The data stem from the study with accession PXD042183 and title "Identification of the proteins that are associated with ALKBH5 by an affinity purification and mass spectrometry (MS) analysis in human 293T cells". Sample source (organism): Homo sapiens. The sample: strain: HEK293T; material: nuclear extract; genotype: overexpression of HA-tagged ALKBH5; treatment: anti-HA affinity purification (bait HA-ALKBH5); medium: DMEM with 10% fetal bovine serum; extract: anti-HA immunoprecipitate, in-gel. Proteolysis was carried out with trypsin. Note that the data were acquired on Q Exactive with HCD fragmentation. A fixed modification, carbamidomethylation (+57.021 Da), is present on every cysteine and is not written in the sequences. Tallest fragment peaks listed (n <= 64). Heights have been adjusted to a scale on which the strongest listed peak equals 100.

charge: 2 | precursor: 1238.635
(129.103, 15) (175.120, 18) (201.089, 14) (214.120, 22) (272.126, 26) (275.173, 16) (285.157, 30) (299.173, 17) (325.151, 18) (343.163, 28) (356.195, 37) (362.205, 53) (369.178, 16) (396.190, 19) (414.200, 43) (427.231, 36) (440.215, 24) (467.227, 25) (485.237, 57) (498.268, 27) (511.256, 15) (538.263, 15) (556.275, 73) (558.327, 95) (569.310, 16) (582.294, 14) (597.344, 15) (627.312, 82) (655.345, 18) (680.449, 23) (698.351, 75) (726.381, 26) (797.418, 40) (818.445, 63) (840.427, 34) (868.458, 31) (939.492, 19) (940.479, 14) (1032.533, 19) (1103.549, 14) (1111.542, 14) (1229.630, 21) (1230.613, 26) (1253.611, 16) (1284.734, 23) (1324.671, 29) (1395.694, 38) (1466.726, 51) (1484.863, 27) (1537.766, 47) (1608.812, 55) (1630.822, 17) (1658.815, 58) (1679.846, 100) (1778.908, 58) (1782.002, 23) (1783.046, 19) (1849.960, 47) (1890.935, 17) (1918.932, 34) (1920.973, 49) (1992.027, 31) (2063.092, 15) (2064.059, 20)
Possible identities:
1. EAAAAAAAAVAAAAAAAAAAEPYPVSGAK with a sodium ion in place of a proton (+21.982 Da); the site is not settled (prob. 90%)
From protein: RNA demethylase ALKBH5 (ALKBH5, Q6P6C2) | Protein's organism: Homo sapiens
Assignments:
ion	m/z
y1-H2O	129.103
b2	201.089
internal AAA	214.120
b3	272.126
y3	275.173
internal AAAA	285.157
b4-H2O	325.151
b4	343.163
y4	362.205
b5-H2O	396.190
b5	414.200
b6-H2O	467.227
b6	485.237
b7-H2O	538.263
b7	556.275
y6	558.327
b8	627.312
b9	698.351
b10	797.418
y8	818.445
y19 2+	840.427
b11	868.458
b12	939.492
y11	1111.542
parent-H2O 2+	1229.630
y13	1253.611
y15	1395.694
y16	1466.726
y17	1537.766
y18	1608.812
a21	1630.822
b21	1658.815
y19	1679.846
y20	1778.908
y21	1849.960
a23	1890.935
b23	1918.932
y22	1920.973
y23	1992.027